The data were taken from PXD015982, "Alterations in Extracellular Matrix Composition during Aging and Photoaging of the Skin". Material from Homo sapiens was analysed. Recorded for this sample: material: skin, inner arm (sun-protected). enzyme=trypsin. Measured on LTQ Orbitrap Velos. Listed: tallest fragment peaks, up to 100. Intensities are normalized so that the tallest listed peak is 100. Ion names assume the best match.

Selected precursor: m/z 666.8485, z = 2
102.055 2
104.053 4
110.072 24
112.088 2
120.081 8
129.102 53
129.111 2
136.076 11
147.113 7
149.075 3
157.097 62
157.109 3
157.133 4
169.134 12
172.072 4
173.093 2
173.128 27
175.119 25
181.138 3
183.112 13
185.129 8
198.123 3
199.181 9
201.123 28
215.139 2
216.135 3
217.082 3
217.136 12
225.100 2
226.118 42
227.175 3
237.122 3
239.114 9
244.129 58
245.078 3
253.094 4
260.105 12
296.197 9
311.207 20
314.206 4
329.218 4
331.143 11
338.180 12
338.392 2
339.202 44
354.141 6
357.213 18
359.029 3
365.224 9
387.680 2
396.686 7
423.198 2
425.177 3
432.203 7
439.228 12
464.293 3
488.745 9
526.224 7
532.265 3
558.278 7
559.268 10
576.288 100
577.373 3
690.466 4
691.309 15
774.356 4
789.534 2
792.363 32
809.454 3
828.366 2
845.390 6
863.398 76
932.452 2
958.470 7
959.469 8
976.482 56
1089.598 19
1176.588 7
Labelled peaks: y1 (175.119), y2 (338.180), y3 (439.228), y4 (576.288), y5 (691.309), y6 (792.363), y6++ (396.686), y7 (863.398), y7++ (432.203), y8 (976.482), y8++ (488.745), b1 (157.097), b2 (244.129), b3 (357.213), y1-H2O (157.109), y4-H2O (558.278), y6-H2O (774.356), y6-H2O++ (387.680), y7-H2O (845.390), y7-H2O++ (423.198), y8-H2O (958.470), b2-H2O (226.118), b3-H2O (339.202), a1 (129.102), a2 (216.135), a3 (329.218), IA-CO internal (157.133), AT internal (173.093), SI-CO internal (173.128), SI-H2O internal (183.112), IA internal (185.129), II-CO internal (199.181), SI internal (201.123), TD internal (217.082), DH-CO internal (225.100), II internal (227.175), HT internal (239.114), DH internal (253.094), SII-H2O internal (296.197), SII internal (314.206), TDH internal (354.141), ATDH internal (425.177), Imm-H (110.072), Imm-R-NH3 (112.088), Imm-Y (136.076), y8-H2O M+1 (959.469)
Rank 1: [Carbamyl]-LSIIATDHTYR
Est. probability: 90%
Mods: carbamylation on the N-terminus
Error: -0.7 ppm
Intensity explained: 82%
Backbone bonds with an ion: 10 of 10
Protein: Collagen alpha-1(VI) chain (COL6A1, P12109)
Residues: 200-210
Protein's organism: Homo sapiens
Observed mass: 1331.682 Da